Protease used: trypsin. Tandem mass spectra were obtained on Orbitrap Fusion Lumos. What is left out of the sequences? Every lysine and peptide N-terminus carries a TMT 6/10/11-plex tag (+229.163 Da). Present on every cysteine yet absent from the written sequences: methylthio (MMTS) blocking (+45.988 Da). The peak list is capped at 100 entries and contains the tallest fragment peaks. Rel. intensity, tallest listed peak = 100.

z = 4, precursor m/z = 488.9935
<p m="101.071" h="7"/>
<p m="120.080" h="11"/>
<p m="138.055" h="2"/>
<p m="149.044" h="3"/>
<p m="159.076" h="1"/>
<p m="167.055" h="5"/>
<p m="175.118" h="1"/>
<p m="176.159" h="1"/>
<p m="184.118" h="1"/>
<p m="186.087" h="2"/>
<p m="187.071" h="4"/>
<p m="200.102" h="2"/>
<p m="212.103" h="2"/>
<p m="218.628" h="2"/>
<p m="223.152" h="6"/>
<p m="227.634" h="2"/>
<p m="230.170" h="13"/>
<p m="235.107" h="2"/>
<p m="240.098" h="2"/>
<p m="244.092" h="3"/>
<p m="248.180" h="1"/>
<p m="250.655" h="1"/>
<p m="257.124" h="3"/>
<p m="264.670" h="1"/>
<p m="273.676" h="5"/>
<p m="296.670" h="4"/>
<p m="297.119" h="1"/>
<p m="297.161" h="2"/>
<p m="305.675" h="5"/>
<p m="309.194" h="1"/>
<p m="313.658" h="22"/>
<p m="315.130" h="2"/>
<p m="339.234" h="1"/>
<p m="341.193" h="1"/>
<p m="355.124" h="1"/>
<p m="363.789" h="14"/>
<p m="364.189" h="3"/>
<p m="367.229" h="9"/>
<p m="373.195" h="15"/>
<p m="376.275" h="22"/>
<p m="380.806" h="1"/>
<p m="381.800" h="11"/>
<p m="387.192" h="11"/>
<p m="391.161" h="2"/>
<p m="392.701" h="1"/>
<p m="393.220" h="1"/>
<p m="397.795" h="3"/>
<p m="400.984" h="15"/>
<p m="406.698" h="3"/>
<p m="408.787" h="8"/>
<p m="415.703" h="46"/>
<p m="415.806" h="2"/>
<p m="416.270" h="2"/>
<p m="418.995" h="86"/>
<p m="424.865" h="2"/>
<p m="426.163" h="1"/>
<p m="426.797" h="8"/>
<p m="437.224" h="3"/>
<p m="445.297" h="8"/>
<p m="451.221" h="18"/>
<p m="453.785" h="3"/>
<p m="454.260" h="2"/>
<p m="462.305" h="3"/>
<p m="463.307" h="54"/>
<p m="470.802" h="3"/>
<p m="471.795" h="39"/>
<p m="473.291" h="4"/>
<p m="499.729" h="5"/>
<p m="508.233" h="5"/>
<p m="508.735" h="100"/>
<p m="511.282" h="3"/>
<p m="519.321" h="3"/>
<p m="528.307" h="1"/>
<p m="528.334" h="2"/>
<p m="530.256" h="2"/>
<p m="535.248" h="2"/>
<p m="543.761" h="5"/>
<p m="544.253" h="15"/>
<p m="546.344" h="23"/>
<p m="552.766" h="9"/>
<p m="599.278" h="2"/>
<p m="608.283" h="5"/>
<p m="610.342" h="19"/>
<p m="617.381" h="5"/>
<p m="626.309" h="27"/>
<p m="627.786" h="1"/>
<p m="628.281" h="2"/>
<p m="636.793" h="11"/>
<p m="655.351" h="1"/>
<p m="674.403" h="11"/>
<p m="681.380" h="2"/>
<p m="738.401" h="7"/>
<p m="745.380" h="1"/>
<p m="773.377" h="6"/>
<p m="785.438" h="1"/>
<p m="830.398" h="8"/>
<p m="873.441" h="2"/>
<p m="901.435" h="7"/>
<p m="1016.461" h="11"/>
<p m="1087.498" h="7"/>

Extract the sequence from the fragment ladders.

Neutral mass 1951.945 Da (precursor m/z 488.9935, 4+).

y ions, from the C-terminus, starting at water plus a proton (19.018):
y1 376.275: +357.257 = K(+229.16)
y2 463.307: +87.032 = S
y3 610.342: +147.035 = M(+15.99)
y4 681.380: +71.038 = A
y5 738.401: +57.021 = G
The gap from the last y ion to the whole peptide (MH+) is 1214.55, which corresponds to unidentified residues

b series read N-terminus first; origin at a proton (1.007):
b1 367.229: +366.222 = H with the terminal +229.16
b2 454.260: +87.031 = S
b3 511.282: +57.022 = G
b4 626.309: +115.027 = D
b5 773.377: +147.068 = F
b6 830.398: +57.021 = G
b7 901.435: +71.037 = A
b8 1016.461: +115.026 = D
b9 1087.498: +71.037 = A

Across the two ladders, b 1087.498 to the complement of y 738.401: 128.06 = Q

This spectrum was matched to HSGDFGADAQGAM(+15.99)SK, which has a computed mass of 1951.946 Da.

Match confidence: 99%
What each peak is: 101.071 is imm. Q | 120.080 is imm. F | 159.076 is int AD-CO | 184.118 is b1^2 | 186.087 is int QG | 187.071 is int AD | 200.102 is int AQ | 218.628 is b2-H2O^2 | 223.152 is y2-H2O^2 | 227.634 is b2^2 | 230.170 is tag ion | 244.092 is int GAD | 257.124 is int AQG | 273.676 is y3-CH4SO^2 | 296.670 is y3-H2O^2 | 297.161 is y3-NH3^2 | 305.675 is y3^2 | 309.194 is y4-CH4SO^2 | 313.658 is b4^2 | 315.130 is int DAQ | 339.234 is a1 | 341.193 is y4^2 | 367.229 is b1 | 376.275 is y1 | 387.192 is b5^2 | 391.161 is int DFGA | 406.698 is b6-H2O^2 | 415.703 is b6^2 | 445.297 is y2-H2O | 451.221 is b7^2 | 454.260 is b2 | 463.307 is y2 | 499.729 is b8-H2O^2 | 508.735 is b8^2 | 511.282 is b3 | 535.248 is b9-H2O^2 | 544.253 is b9^2 | 546.344 is y3-CH4SO | 599.278 is b10-H2O^2 | 608.283 is b10^2 | 610.342 is y3 | 617.381 is y4-CH4SO | 626.309 is b4 | 627.786 is b11-H2O^2 | 628.281 is b11-NH3^2 | 636.793 is b11^2 | 674.403 is y5-CH4SO | 681.380 is y4 | 738.401 is y5 | 745.380 is a5 | 773.377 is b5 | 830.398 is b6 | 873.441 is a7 | 901.435 is b7 | 1016.461 is b8 | 1087.498 is b9